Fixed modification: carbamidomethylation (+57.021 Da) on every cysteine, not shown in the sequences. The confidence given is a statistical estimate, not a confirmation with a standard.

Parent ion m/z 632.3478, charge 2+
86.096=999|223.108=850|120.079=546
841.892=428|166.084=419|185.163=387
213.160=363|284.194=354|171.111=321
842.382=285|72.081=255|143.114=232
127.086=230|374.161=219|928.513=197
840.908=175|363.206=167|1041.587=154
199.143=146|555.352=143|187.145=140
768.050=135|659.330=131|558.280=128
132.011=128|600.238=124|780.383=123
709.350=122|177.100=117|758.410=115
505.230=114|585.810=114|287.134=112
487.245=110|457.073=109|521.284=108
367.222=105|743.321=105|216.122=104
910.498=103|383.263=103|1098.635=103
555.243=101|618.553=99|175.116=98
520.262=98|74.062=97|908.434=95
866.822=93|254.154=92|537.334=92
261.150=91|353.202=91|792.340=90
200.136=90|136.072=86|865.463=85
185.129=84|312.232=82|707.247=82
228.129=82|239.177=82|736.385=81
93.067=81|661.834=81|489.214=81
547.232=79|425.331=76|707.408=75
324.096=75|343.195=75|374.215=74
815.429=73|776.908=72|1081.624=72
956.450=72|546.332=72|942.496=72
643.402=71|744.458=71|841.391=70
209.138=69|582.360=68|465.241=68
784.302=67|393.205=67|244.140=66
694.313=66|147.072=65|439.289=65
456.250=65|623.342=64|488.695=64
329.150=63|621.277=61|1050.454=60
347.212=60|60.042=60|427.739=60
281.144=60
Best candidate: VAIVTASTQGIGF, probability 99%
Theoretical neutral mass: 1262.6871 Da | Error: -4.7 ppm | Explained intensity: 37% | Cleavages seen: 9 of 12 | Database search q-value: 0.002 | Source protein: Dehydrogenase/reductase SDR family member 4 (L484_013612, W9QX41) | Position in protein: 14-26 | Precursor neutral mass: 1262.681 Da | Specificity: one end was not made by the enzyme | Order not shown by the fragments: V1-A2, S7-Q9
Peak labels:
- 166.084: y1
- 223.108: y2
- 393.205: y4
- 709.350: y7
- 780.383: y8
- 171.111: b2
- 284.194: b3
- 383.263: b4
- 555.352: b6
- 928.513: b10
- 1041.587: b11
- 1098.635: b12
- 537.334: b6-H2O
- 910.498: b10-H2O
- 623.342: precursor-H2O^2
- 287.134: internal-TQG
- 72.081: immonium V
- 86.096: immonium L/I
- 120.079: immonium F

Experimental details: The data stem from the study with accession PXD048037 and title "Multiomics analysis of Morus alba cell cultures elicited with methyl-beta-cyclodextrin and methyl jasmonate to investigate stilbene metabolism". Species of origin: Morus alba. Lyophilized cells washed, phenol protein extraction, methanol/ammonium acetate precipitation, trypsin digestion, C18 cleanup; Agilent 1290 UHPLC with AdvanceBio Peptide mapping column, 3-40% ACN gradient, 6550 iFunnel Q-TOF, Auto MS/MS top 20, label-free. Recorded for this sample: material: suspension culture cells; extract: total protein, phenol extraction, tryptic digest. Digestion of the proteins employed trypsin. Instrument: 6550 iFunnel Q-TOF LC/MS (fragmentation by CID).